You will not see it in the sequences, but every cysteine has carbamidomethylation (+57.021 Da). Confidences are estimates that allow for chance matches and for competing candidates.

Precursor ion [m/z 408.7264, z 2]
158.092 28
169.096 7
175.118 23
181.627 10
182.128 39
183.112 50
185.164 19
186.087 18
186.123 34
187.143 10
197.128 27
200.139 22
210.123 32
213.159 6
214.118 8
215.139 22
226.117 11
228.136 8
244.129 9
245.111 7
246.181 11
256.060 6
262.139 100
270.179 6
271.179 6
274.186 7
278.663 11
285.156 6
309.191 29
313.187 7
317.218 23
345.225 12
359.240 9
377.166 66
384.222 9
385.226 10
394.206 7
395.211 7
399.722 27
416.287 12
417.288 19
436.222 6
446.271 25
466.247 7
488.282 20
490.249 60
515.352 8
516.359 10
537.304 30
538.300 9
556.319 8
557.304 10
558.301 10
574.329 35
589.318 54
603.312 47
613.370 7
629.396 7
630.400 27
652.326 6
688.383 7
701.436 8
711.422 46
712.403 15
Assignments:
262.14  y2
377.17  y3
490.25  y4
589.32  y5
688.38  y6
228.14  b2
244.13  y2-H2O
245.11  y2-NH3
210.12  b2-H2O
309.19  b3-H2O
537.30  b5-H2O
652.33  b6-H2O
200.14  a2
399.72  precursor-H2O^2
Match: QVVIDDK
Certainty: 99%
Also possible: none close
Modifications: none
Precursor error: -0.8 ppm
Bonds covered: 5 of 6
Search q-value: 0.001
Protein's organism: Saccharomyces cerevisiae
Precursor neutral mass: 815.438 Da
Residues whose order the peaks leave open: D6-K7
Probably co-isolated: NANVVAVK, 2+, precursor 407.74. Ions: b2 186.09, y2 246.18, y3 317.22, y4 416.29, y5 515.35, y6 629.40

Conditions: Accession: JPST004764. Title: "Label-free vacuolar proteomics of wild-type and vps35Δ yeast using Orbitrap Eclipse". The sample under study is from Saccharomyces cerevisiae. Conditions of this sample: strain: BY4741; material: isolated vacuoles; genotype: vps35 deletion; time: stationary phase. The proteins were cleaved with trypsin. Fragmentation by HCD; spectra measured on Orbitrap Eclipse.